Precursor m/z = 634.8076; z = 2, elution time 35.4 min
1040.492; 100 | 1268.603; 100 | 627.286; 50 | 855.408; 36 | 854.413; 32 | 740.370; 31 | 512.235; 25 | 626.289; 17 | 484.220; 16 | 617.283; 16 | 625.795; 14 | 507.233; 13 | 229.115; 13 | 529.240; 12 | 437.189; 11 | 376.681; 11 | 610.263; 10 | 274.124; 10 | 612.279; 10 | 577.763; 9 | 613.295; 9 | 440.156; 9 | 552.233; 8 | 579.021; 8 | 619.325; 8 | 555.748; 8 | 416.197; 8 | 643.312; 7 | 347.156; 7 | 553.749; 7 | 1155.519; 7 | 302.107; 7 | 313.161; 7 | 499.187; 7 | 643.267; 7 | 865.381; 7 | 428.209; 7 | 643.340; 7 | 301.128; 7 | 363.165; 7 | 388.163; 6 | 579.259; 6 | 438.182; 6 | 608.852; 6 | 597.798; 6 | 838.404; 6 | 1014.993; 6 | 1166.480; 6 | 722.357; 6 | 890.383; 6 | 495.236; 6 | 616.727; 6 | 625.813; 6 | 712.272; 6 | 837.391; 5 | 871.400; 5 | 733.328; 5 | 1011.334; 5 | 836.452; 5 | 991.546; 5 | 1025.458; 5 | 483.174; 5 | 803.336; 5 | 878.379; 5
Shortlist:
- IDWNINDNHK - 0.99
Modified residues: none | Calculated monoisotopic mass: 1267.5945 Da | Share of listed intensity explained: 54% | Cleavages seen: 6 of 9 | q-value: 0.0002 | Order not fixed by the main ion series: N6-D7, N8-K10
Ion assignments: 229.115 [b2] | 301.128 [WN internal] | 495.236 [y4-H2O] | 512.235 [y8-NH3++] | 529.240 [b4] | 610.263 [y5-NH3] | 625.795 [parent-H2O++] | 626.289 [parent-NH3++] | 627.286 [y5] | 722.357 [y6-H2O] | 740.370 [y6] | 837.391 [y7-NH3] | 854.413 [y7] | 871.400 [b7] | 1040.492 [y8] | 1155.519 [y9] | 1268.603 [parent]

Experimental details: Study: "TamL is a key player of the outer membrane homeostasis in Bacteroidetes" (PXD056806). The origin of the sample is Flavobacterium johnsoniae. The study asks what the TamA-like lipoprotein TamL does in the Bacteroidota Flavobacterium johnsoniae, using an IPTG-controlled TamL depletion strain. Cells were grown with IPTG (TamL expressed) or without it (TamL depleted), and outer membrane fractions and outer membrane vesicles were compared by label-free proteomics, with lipidomics and pull-downs as further analyses. Sample details: medium: CYE medium. For digestion, trypsin was used. Which instrument? timsTOF Pro.